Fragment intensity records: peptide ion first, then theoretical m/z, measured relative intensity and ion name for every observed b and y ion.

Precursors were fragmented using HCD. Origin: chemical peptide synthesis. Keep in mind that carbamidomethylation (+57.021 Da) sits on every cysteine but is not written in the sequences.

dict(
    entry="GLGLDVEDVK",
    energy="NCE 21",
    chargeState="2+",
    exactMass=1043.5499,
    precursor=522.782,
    ms2={147.11: (4, "y1"), 171.11: (33, "b2"), 228.13: (16, "b3"), 246.18: (8, "y2"), 341.22: (13, "b4"), 361.21: (3, "y3"), 409.22: (1, "y7++"), 437.73: (10, "y8++"), 456.25: (4, "b5"), 490.25: (8, "y4"), 494.27: (5, "y9++"), 555.31: (3, "b6"), 589.32: (10, "y5"), 704.35: (56, "y6"), 799.38: (5, "b8"), 817.43: (11, "y7"), 874.45: (100, "y8"), 898.45: (2, "b9")}
)

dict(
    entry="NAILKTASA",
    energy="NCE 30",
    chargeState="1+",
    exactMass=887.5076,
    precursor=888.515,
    ms2={177.09: (2, "y2"), 186.09: (23, "b2"), 299.17: (100, "b3"), 349.17: (2, "y4"), 412.26: (32, "b4"), 477.27: (32, "y5"), 540.35: (7, "b5"), 590.35: (21, "y6"), 641.40: (35, "b6"), 703.43: (5, "y7"), 712.44: (20, "b7"), 799.47: (9, "b8")}
)

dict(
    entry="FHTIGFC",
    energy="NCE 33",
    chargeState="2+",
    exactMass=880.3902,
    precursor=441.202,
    ms2={179.05: (100, "y1"), 285.13: (12, "b2"), 326.12: (7, "y2"), 386.18: (50, "b3"), 496.22: (4, "y4"), 499.27: (6, "b4"), 556.29: (20, "b5"), 703.36: (6, "b6")}
)

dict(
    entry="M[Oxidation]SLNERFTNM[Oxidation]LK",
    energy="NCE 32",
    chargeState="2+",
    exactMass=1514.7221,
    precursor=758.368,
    ms2={147.11: (100, "y1"), 235.07: (45, "b2"), 260.20: (49, "y2"), 348.16: (26, "b3"), 407.23: (8, "y3"), 462.20: (5, "b4"), 498.23: (7, "b8++"), 521.28: (9, "y4"), 555.26: (32, "b9++"), 628.77: (16, "b10++"), 641.33: (13, "y10++"), 684.85: (17, "y11++"), 747.35: (9, "b6"), 769.39: (7, "y6"), 894.41: (7, "b7"), 925.49: (6, "y7"), 995.46: (13, "b8"), 1109.50: (33, "b9"), 1168.58: (14, "y9"), 1256.54: (7, "b10"), 1281.66: (5, "y10")}
)

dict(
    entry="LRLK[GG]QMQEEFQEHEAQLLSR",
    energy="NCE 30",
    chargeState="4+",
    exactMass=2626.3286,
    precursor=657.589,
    ms2={175.12: (11, "y1"), 262.15: (9, "y2"), 270.19: (11, "b2"), 313.21: (9, "b4++"), 375.24: (16, "y3"), 377.24: (18, "b5++"), 383.28: (8, "b3"), 442.76: (18, "b6++"), 453.23: (2, "y11+++"), 477.26: (15, "y8++"), 488.32: (13, "y4"), 506.79: (10, "b7++"), 541.78: (6, "y9++"), 571.31: (7, "b8++"), 605.81: (9, "y10++"), 616.38: (14, "y5"), 625.41: (16, "b4"), 635.83: (4, "b9++"), 671.33: (2, "b15+++"), 679.35: (46, "y11++"), 687.41: (31, "y6"), 743.87: (51, "y12++"), 753.47: (35, "b5"), 808.39: (100, "y13++"), 816.46: (25, "y7"), 838.76: (10, "y19+++"), 872.42: (47, "y14++"), 884.51: (15, "b6"), 937.94: (21, "y15++"), 953.52: (21, "y8"), 1012.57: (3, "b7"), 1082.56: (13, "y9"), 1210.62: (5, "y10")}
)

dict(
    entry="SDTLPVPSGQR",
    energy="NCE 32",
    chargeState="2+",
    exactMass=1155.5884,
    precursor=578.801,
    ms2={175.12: (1, "y1"), 203.07: (7, "b2"), 272.65: (4, "y5++"), 304.11: (26, "b3"), 370.71: (3, "y7++"), 417.20: (1, "b4"), 544.28: (29, "y5"), 643.35: (3, "y6"), 740.40: (100, "y7"), 853.49: (3, "y8"), 954.54: (1, "y9")}
)

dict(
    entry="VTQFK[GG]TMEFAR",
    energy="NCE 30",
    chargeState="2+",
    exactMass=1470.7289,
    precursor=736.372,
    ms2={175.12: (21, "y1"), 201.12: (15, "b2"), 246.16: (14, "y2"), 329.18: (10, "b3"), 393.22: (25, "y3"), 476.25: (5, "b4"), 522.27: (19, "y4"), 572.28: (13, "y8++"), 653.31: (28, "y5"), 686.84: (23, "y10++"), 718.39: (16, "b5"), 754.36: (100, "y6"), 996.49: (64, "y7"), 1143.56: (74, "y8"), 1271.62: (24, "y9")}
)

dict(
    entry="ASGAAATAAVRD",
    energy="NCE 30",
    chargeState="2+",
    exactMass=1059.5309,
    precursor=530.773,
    ms2={134.04: (2, "y1"), 159.08: (7, "b2"), 216.10: (21, "b3"), 287.14: (30, "b4"), 290.15: (12, "y2"), 358.17: (24, "b5"), 389.21: (9, "y3"), 429.21: (7, "b6"), 460.25: (28, "y4"), 495.25: (3, "y11++"), 530.26: (9, "b7"), 531.29: (64, "y5"), 632.34: (83, "y6"), 703.37: (100, "y7"), 774.41: (46, "y8"), 845.45: (4, "y9"), 902.47: (11, "y10"), 989.50: (2, "y11")}
)

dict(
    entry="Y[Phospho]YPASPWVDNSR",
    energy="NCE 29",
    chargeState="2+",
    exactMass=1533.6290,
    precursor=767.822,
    ms2={175.12: (3, "y1"), 262.15: (2, "y2"), 376.19: (10, "y3"), 388.69: (2, "y6++"), 407.10: (24, "b2"), 437.21: (14, "y7++"), 480.73: (15, "y8++"), 491.22: (12, "y4"), 504.15: (9, "b3"), 564.78: (77, "y10++"), 575.19: (6, "b4"), 590.29: (10, "y5"), 646.31: (4, "y11++"), 662.22: (7, "b5"), 776.37: (8, "y6"), 873.42: (100, "y7"), 960.45: (54, "y8"), 1031.49: (16, "y9"), 1128.54: (34, "y10")}
)

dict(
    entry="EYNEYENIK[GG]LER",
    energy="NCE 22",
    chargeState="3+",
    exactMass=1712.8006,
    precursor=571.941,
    ms2={175.12: (9, "y1"), 293.11: (9, "b2"), 304.16: (12, "y2"), 330.20: (65, "y4++"), 386.74: (20, "y5++"), 407.16: (7, "b3"), 417.25: (48, "y3"), 443.76: (24, "y6++"), 508.28: (28, "y7++"), 536.20: (3, "b4"), 589.81: (100, "y8++"), 654.33: (29, "y9++"), 659.38: (29, "y4"), 711.35: (51, "y10++"), 772.47: (3, "y5"), 792.89: (4, "y11++"), 886.51: (6, "y6"), 942.35: (6, "b7"), 1015.55: (5, "y7")}
)

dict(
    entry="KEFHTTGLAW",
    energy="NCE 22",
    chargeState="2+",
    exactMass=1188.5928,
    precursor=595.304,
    ms2={205.10: (100, "y1"), 276.13: (27, "y2"), 405.21: (3, "b3"), 446.24: (2, "y4"), 457.74: (12, "b8++"), 493.26: (72, "b9++"), 542.27: (6, "b4"), 547.29: (2, "y5"), 643.32: (2, "b5"), 648.34: (2, "y6"), 744.37: (2, "b6"), 785.39: (2, "y7"), 801.39: (1, "b7"), 914.47: (13, "b8"), 932.46: (1, "y8"), 985.51: (33, "b9"), 1061.51: (2, "y9")}
)

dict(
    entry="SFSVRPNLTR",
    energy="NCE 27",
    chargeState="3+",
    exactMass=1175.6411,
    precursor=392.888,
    ms2={175.12: (3, "y1"), 235.11: (4, "b2"), 378.73: (2, "y6++"), 428.26: (6, "y7++"), 471.78: (100, "y8++"), 545.31: (7, "y9++"), 600.35: (4, "y5")}
)